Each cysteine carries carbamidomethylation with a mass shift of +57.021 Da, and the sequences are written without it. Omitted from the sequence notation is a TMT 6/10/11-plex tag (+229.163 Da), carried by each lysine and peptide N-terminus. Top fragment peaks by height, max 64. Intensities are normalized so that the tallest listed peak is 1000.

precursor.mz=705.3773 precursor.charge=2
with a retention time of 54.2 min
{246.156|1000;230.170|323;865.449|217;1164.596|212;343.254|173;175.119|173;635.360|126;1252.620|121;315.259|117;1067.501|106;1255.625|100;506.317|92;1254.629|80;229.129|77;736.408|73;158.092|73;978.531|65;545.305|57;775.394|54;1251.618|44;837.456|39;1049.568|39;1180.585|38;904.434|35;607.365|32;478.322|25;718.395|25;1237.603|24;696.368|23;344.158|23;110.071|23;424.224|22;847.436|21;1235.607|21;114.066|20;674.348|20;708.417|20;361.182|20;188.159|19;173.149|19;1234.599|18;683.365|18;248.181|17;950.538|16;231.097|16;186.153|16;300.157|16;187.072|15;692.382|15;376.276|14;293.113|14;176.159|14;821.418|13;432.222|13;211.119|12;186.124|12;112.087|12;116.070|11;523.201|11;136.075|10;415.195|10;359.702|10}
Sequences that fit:
1) LYETELADAR: 99%
Modified residues: only the fixed ones
Theoretical neutral mass: 1408.7401 Da
Precursor error: -0.0 ppm
Matched intensity: 83%
Cleavages seen: 9 of 9
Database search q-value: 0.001
Neutral mass: 1408.740 Da
Order taken from the database: none
Assignments: 112.087 imm. R-NH3, 136.075 imm. Y, 158.092 y1-NH3, 175.119 y1, 187.072 internal AD, 229.129 y2-NH3, 230.170 intact tag, 231.097 internal ET, 246.156 y2, 293.113 internal YE, 300.157 internal LAD, 315.259 a1, 343.254 b1, 344.158 y3-NH3, 361.182 y3, 415.195 y4-NH3, 432.222 y4, 478.322 a2, 506.317 b2, 523.201 internal YETE, 545.305 y5, 607.365 a3, 635.360 b3, 674.348 y6, 696.368 precursor-H2O++, 708.417 a4, 718.395 b4-H2O, 736.408 b4, 775.394 y7, 837.456 a5, 847.436 b5-H2O, 865.449 b5, 904.434 y8, 950.538 a6, 978.531 b6, 1049.568 b7, 1067.501 y9, 1164.596 b8

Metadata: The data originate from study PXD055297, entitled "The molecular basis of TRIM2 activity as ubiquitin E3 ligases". The study covers Homo sapiens and Mus musculus. Recorded for this sample: method: TMT isobaric labelling, high pH reversed-phase fractionation, nanoLC-MS/MS DDA; fraction: fraction 7. The peptides result from digestion with trypsin. Fragmentation was done with HCD.